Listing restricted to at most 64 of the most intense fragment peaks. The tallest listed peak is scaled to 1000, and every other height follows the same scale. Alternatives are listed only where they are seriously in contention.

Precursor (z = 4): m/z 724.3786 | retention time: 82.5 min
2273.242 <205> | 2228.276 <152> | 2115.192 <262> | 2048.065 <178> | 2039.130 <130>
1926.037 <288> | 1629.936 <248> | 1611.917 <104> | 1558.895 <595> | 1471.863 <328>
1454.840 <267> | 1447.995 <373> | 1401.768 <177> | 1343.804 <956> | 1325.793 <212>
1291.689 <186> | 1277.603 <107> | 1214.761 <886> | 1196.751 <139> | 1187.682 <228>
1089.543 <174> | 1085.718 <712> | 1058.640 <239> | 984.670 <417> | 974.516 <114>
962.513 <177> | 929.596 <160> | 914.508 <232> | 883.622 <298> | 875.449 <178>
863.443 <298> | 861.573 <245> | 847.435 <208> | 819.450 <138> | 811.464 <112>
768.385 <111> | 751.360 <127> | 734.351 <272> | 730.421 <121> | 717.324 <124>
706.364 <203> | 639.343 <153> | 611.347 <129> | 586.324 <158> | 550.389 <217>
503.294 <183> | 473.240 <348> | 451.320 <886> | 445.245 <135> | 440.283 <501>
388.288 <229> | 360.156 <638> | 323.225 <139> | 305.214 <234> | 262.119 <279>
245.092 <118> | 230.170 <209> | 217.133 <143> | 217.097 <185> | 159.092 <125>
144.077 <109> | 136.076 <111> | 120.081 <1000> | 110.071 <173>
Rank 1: FNPFDLISDSEASQEETTK[TMTpro]K[TMTpro]
Posterior probability: 99%
Modifications: a TMTpro tag on K19 and a TMTpro tag on K20
Chemical formula: C115[13C]14H202N26[15N]4O44
Mass error: +0.4 ppm
Bond coverage: 12 of 19
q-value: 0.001
Observed mass: 2893.485 Da
Order not fixed by the main ion series: F1-N2, P3-L6, S8-E11
Matched peaks: 120.081 (imm F) | 245.092 (b2-NH3) | 262.119 (b2) | 305.214 (cleaved tag) | 360.156 (internal PFD) | 451.320 (y1) | 473.240 (internal PFDL) | 586.324 (internal PFDLI) | 717.324 (b6-NH3) | 734.351 (b6) | 847.435 (b7) | 883.622 (y2) | 914.508 (y11-H2O^2) | 984.670 (y3) | 1085.718 (y4) | 1196.751 (y5-H2O) | 1214.761 (y5) | 1325.793 (y6-H2O) | 1343.804 (y6) | 1454.840 (y7-NH3) | 1471.863 (y7) | 1558.895 (y8) | 1611.917 (y9-H2O) | 1629.936 (y9) | 2048.065 (y13)

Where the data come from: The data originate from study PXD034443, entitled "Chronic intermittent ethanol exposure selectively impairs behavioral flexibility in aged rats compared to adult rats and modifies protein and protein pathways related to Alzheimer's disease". Sample: Rattus norvegicus. Digest: trypsin. Data were collected on Q Exactive HF.